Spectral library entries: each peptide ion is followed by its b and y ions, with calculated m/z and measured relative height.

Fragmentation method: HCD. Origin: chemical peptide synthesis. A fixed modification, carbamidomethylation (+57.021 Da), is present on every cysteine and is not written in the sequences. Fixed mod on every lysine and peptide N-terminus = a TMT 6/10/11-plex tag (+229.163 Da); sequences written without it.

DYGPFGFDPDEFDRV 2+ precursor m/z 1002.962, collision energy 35
274.1874 290 y2
345.1971 410 b1
389.2143 20 y3
508.2605 190 b2
536.2827 80 y4
565.2819 230 b3
662.3347 30 b4
665.3253 350 y5
780.3522 20 y6
809.4031 110 b5
866.4246 110 b6
877.4050 999 y7
944.4230 20 b14(2+)
992.4319 10 y8
1013.4930 60 b7
1128.5199 490 b8
1196.5219 30 y10
1340.5996 50 b10
1440.6431 20 y12
1469.6422 10 b11
1497.6644 30 y13
1731.7375 10 b13

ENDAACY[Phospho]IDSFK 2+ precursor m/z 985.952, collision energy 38
359.2128 280 b1
376.2757 599 y1
473.2557 150 b2
523.3442 170 y2
588.2827 999 b3
610.3762 649 y3
659.3198 280 b4
725.4031 220 y4
730.3569 230 b5
838.4872 70 y5
890.3876 140 b6
1133.4172 60 b7
1241.5475 30 y7
1246.5012 30 b8
1312.5846 50 y8
1361.5282 90 b9
1383.6217 50 y9

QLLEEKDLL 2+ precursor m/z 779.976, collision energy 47
358.2288 999 b1
359.2390 80 y4(2+)
471.3128 460 b2
584.3969 170 b3
657.8871 40 b7(2+)
713.4395 140 b4
714.4291 30 b8(2+)
717.4708 50 y4
842.4821 60 b5
846.5134 30 y5
975.5560 30 y6
1088.6400 30 y7
1201.7241 10 y8

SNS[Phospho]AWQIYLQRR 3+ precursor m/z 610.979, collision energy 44
175.1190 999 y1
286.6850 30 y4(2+)
317.2022 230 b1
331.2201 50 y2
368.2166 90 y5(2+)
424.7587 30 y6(2+)
431.2452 300 b2
459.2786 50 y3
488.7880 50 y7(2+)
581.8276 50 y8(2+)
617.3462 30 y9(2+)
735.4260 90 y5
848.5101 50 y6
976.5687 20 y7

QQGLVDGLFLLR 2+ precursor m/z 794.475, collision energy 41
175.1190 659 y1
288.2030 80 y2
358.2288 450 b1
401.2871 70 y3
486.2874 190 b2
543.3088 260 b3
548.3555 50 y4
656.3929 320 b4
661.4396 20 y5
718.4610 999 y6
755.4613 100 b5
833.4880 60 y7
870.4882 210 b6
927.5097 310 b7
932.5564 40 y8
1040.5938 180 b8
1045.6405 20 y9
1102.6619 80 y10
1187.6622 60 b9
1230.7205 60 y11
1300.7462 10 b10